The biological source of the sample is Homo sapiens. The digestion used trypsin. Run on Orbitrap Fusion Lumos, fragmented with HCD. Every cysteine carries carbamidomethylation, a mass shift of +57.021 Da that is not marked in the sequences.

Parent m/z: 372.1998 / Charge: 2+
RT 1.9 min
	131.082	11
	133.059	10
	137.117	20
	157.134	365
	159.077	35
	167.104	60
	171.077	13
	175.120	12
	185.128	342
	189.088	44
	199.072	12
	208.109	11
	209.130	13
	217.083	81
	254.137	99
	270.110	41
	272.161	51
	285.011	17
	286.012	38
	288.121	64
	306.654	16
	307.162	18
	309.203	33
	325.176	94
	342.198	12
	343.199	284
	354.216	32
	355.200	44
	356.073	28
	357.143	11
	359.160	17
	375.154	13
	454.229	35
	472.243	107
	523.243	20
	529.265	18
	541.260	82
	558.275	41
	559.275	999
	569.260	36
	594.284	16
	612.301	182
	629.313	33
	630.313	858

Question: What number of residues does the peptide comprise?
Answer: The peptide has 7 residues.

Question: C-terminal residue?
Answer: Arginine [R].

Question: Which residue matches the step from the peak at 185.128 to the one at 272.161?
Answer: The observed gap, 87.033, agrees with the residue mass of serine (S), 87.032.

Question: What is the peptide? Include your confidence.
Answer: IASEASR(+10.01)
Posterior probability: 99%

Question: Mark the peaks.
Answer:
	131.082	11 [int. AS-CO]
	133.059	10 [?]
	137.117	20 [?]
	157.134	365 [a(2)]
	159.077	35 [int. AS]
	167.104	60 [?]
	171.077	13 [?]
	175.120	12 [?]
	185.128	342 [b(2)]
	189.088	44 [int. SE-CO]
	199.072	12 [int. SE-H2O]
	208.109	11 [?]
	209.130	13 [?]
	217.083	81 [int. SE]
	254.137	99 [?]
	270.110	41 [int. ASE-H2O]
	272.161	51 [b(3)]
	285.011	17 [?]
	286.012	38 [?]
	288.121	64 [int. ASE]
	306.654	16 [y(6)-H2O²⁺]
	307.162	18 [?]
	309.203	33 [?]
	325.176	94 [?]
	342.198	12 [?]
	343.199	284 [y(3)]
	354.216	32 [?]
	355.200	44 [?]
	356.073	28 [?]
	357.143	11 [?]
	359.160	17 [int. ASEA]
	375.154	13 [int. SEAS]
	454.229	35 [b(5)-H2O]
	472.243	107 [b(5)]
	523.243	20 [?]
	529.265	18 [?]
	541.260	82 [b(6)-H2O]
	558.275	41 [?]
	559.275	999 [b(6)]
	569.260	36 [?]
	594.284	16 [?]
	612.301	182 [y(6)-H2O]
	629.313	33 [?]
	630.313	858 [y(6)]

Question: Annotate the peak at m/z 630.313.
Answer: The annotation at m/z 630.313 is y(6), which stands for the last 6 residues (ASEASR), charge 1+.